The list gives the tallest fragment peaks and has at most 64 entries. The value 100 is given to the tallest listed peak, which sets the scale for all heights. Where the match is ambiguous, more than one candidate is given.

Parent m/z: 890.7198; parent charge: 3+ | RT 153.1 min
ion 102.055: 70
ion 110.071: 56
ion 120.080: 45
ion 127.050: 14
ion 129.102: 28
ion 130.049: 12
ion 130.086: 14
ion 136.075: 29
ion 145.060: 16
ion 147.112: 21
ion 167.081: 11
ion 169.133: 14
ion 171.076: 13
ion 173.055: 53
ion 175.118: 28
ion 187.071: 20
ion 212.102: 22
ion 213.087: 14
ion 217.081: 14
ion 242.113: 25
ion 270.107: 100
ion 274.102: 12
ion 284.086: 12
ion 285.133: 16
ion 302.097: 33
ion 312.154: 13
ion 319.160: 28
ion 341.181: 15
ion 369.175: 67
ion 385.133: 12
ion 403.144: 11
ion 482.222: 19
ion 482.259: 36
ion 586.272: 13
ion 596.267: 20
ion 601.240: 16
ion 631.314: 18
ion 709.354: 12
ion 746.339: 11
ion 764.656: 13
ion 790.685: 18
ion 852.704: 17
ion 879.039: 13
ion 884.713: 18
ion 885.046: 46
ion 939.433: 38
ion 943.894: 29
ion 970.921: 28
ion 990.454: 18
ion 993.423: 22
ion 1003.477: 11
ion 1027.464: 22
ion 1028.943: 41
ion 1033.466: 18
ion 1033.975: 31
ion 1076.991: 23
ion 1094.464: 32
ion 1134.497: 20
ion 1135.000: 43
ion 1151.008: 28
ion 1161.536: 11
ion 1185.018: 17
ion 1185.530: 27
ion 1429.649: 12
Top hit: DGETDSSTPVDHHFIC(cam)YLNYGDK - 99%
PTMs: carbamidomethylation on C16
Formula: C115H164N30O42S
Matched intensity: 54%
Cleavages seen: 12 of 22
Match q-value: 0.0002
Protein: Ubiquitin carboxyl-terminal hydrolase (Bm13846, A0A0H5S0S1)
Protein positions: 154-176
Precursor neutral mass: 2669.138 Da
Stretches of unproven order: D1-G2, S7-T8, P9-H12, H13-Y17, G21-D22
Explained peaks:
Imm-E	102.055
Imm-H	110.071
Imm-F	120.080
y1-H2O+	129.102
y1-NH3+	130.086
Imm-Y	136.075
a2+	145.060
y1+	147.112
b2+	173.055
a3+	274.102
b3-H2O+	284.086
b3+	302.097
int(PVD)	312.154
y3+	319.160
b4-H2O+	385.133
b4+	403.144
y4+	482.222
int(PVDHH)	586.272
y5+	596.267
y6+	709.354
prec-H2O+++	884.713
prec-NH3+++	885.046
y15++	939.433
b18-H2O++	1028.943
y17++	1033.466
y17++ M+1	1033.975
y18++	1076.991
y19++	1134.497
y19++ M+1	1135.000
y20++	1185.018
y20++ M+1	1185.530
y11+	1429.649

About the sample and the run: Sample from Brugia malayi. Conditions of this sample: material: whole worms; time: adult male; treatment: PNGase F deglycosylation in 18O water; extract: total tryptic peptides (no enrichment). The proteins had been digested by trypsin. Analysis was carried out on Q Exactive.